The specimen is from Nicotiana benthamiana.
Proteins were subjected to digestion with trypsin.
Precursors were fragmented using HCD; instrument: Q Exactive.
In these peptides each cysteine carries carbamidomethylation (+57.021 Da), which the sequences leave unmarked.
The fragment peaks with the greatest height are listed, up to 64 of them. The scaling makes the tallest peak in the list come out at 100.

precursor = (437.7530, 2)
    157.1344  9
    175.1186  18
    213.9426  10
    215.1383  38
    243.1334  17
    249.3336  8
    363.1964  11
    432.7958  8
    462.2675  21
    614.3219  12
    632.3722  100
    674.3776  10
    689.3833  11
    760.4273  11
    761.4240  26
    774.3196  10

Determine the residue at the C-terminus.
Arginine, written R.

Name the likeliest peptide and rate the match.
LEGLVTSR [0.99]

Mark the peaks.
y1 = 175.1186; y3 = 363.1964; y4 = 462.2675; y6 = 632.3722; b2 = 243.1334; a2 = 215.1383